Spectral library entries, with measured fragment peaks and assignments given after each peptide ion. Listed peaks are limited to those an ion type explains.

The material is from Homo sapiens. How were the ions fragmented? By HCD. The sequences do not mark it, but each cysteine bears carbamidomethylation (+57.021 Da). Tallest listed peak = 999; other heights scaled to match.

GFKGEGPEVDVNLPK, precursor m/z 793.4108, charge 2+
120.0806	89	imm. F
129.1021	999	y1-H2O
130.0862	45	y1-NH3
147.1125	129	y1
177.1017	93	a2
187.0713	37	internal GE
214.1183	31	internal VN
226.1539	92	y2-H2O
227.1029	33	internal PE
244.0934	33	internal GEG
244.1649	487	y2
329.1455	32	internal DVN
357.2492	37	y3
372.2003	48	b4-H2O
390.2108	61	b4
441.1960	42	internal PEVD
471.2897	45	y4
519.2549	68	b5
570.3641	54	y5
576.2755	34	b6
685.3875	33	y6
691.3694	77	y13++
1010.5439	62	y9
1016.4652	50	b10
1067.5674	101	y10
1229.5840	43	b12
1253.6289	114	y12
1342.6541	44	b13
Est. probability: 0.99

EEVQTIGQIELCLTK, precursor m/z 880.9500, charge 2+
129.1020	152	y1-H2O
231.0973	107	a2
248.1601	93	y2
259.0914	354	b2
484.2758	130	internal QIEL
521.2743	436	y4
569.2614	99	b5-H2O
634.3632	172	y5
763.4075	121	y6
980.5142	180	b9-H2O
1061.5587	999	y9
1174.6409	153	y10
1175.6503	160	y10 isotope
1275.6963	389	y11
Est. probability: 0.90

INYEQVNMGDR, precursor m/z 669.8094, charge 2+
136.0763	261	imm. Y
175.1197	308	y1
211.1080	159	b2-NH3
228.1354	945	b2
347.1690	181	y3
391.1979	157	b3
478.2105	160	y4
592.2528	691	y5
691.3213	600	y6
802.3560	153	y7-NH3
819.3813	999	y7
930.4161	125	y8-H2O
948.4178	812	y8
1111.4878	998	y9
1225.5345	295	y10
Est. probability: 0.99

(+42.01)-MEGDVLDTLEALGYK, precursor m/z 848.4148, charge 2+
129.1028	49	y1-H2O
130.0870	59	y1-NH3
136.0762	55	imm. Y
146.0639	152	a1
147.1134	90	y1
169.0611	50	internal EG-H2O
174.0590	264	b1
187.0724	40	internal EG
284.0887	445	internal EGD-H2O
302.0992	999	internal EGD
310.1766	74	y2
312.1559	45	internal LDT-H2O
330.1658	57	internal LDT
360.1229	72	b3
367.1991	340	y3
401.1674	60	internal EGDV
475.1513	454	b4
480.2837	206	y4
546.2253	59	a5
551.3209	281	y5
574.2197	215	b5
680.3647	166	y6
687.3033	48	b6
793.4504	113	y7
894.4987	211	y8
991.5143	50	y9-H2O
1009.5247	490	y9
1104.5984	64	y10-H2O
1122.6095	558	y10
1221.6748	105	y11
1336.7170	39	y12
1393.7290	76	y13
Est. probability: 0.99